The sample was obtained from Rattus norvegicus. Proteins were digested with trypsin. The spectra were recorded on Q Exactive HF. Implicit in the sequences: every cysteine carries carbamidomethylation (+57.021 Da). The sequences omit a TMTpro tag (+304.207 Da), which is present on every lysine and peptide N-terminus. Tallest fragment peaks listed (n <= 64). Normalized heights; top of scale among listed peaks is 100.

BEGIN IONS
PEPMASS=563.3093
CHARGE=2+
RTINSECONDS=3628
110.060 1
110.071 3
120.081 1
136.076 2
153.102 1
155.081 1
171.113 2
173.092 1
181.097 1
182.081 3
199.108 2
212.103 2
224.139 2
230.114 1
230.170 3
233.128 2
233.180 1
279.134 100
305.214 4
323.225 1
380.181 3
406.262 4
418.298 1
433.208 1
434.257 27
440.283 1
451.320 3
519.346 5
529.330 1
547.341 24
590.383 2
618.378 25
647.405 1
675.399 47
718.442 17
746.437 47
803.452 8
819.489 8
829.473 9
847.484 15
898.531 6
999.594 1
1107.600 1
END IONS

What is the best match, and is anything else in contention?
EIAGATPY (confident, 99%)

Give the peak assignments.
mz,ion
182.081,y1
279.134,y2
380.181,y3
434.257,b1
547.341,b2
618.378,b3
675.399,b4
746.437,b5
847.484,b6
433.208,y4-H2O
529.330,b2-H2O
829.473,b6-H2O
406.262,a1
519.346,a2
590.383,a3
647.405,a4
718.442,a5
819.489,a6
155.081,int AT-H2O
171.113,int TP-CO
173.092,int AT
181.097,int TP-H2O
199.108,int TP
212.103,int GAT-H2O
230.114,int GAT
136.076,Y immonium
305.214,intact tag

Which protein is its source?
MICOS complex subunit Mic60 (Immt, Q3KR86), residues 268 to 275.

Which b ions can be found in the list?
b1, b2, b3, b4, b5 and b6.

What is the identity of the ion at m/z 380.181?
The annotation at m/z 380.181 is y3, which stands for the last 3 residues (TPY), charge 1+.